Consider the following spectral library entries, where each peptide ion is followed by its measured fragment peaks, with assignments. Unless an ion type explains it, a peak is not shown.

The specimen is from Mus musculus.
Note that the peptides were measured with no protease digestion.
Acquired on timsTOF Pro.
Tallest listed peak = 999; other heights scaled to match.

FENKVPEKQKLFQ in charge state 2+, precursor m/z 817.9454
294.143 12 y2
391.165 22 b3
483.256 10 int. PEKQ
502.220 24 b4-NH3
519.255 56 b4
590.324 30 a5
600.305 40 b5-H2O
618.313 246 b5
622.877 14 y10(2+)
662.372 12 b11-H2O(2+)
791.471 25 y6
1017.553 293 y8
1100.578 11 b9
1116.629 33 y9
1228.665 18 b10
1324.743 26 b11-NH3
1358.778 29 y11
1460.814 20 a12
1488.804 150 b12
1634.880 999 precursor
Reliability: confident

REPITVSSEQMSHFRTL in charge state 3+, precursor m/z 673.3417
383.195 166 b3
389.249 176 y3
392.219 126 b7(2+)
536.313 568 y4
579.323 523 b5-H2O
580.310 134 b5-NH3
597.330 643 b5
667.657 231 precursor-NH3(3+)
678.392 182 b6-H2O
696.402 561 b6
760.406 999 y6
765.434 291 b7-H2O
783.429 351 b7
842.472 217 a8
870.458 228 b8
891.445 532 y7
971.515 274 a9
999.513 361 b9
1002.487 406 y8-NH3
1019.492 450 y8
1127.542 222 b10
1148.557 146 y9
1235.581 238 y10
1785.852 259 b15
Reliability: confident